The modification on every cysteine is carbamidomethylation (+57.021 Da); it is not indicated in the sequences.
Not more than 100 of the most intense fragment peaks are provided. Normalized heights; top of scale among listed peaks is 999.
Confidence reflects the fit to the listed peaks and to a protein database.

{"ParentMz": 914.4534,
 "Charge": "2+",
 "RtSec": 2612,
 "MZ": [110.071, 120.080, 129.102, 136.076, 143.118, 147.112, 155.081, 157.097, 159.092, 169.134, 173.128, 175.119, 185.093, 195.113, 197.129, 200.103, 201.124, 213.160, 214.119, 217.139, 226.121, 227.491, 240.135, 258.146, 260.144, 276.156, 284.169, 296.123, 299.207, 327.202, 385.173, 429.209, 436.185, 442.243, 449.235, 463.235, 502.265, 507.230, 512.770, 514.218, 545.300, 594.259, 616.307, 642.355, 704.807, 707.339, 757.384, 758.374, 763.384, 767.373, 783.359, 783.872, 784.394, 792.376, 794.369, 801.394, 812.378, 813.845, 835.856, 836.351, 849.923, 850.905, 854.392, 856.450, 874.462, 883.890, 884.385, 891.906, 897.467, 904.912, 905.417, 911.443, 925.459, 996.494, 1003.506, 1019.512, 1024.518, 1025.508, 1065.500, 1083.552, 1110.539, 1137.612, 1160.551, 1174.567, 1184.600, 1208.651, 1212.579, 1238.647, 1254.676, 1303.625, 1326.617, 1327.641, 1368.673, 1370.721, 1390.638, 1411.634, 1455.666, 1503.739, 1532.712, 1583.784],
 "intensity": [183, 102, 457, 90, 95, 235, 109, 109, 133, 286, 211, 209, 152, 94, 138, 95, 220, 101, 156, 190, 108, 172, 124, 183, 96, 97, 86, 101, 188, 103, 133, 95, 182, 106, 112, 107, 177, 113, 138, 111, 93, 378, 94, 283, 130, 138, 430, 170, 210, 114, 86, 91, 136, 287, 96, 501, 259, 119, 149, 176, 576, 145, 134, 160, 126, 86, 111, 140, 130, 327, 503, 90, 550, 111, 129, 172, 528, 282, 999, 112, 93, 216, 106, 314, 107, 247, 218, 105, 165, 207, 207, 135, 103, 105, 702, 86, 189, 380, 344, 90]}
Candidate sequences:
1) LMKENFPNFLSACEK [fairly confident]
Chemical formula: C81H126N20O24S2 | Calculated monoisotopic mass: 1826.8695 Da | Precursor error: +12.4 ppm | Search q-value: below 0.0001 | Observed mass: 1826.892 Da | Order not shown by the fragments: L1-M2, P7-N8
Peak annotations:
y1	147.112
y2	276.156
y3	436.185
y4	507.230
y5	594.259
y6	707.339
y7	854.392
y9	1065.500
y10	1212.579
y11	1326.617
y12	1455.666
y13	1583.784
y13++	792.376
b4	502.265
b5	616.307
b6	763.384
y1-H2O	129.102
y2-H2O	258.146
y13-H2O++	783.359
y13-NH3++	783.872
b11-H2O	1303.625
a2	217.139
immonium F	120.080

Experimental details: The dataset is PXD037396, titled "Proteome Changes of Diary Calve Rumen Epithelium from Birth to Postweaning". Sample source (organism): Bos taurus. Conditions of this sample: strain: Holstein; material: rumen epithelium. Cleavage enzyme: trypsin. Instrument used: Q Exactive HF. Fragmentation used: HCD.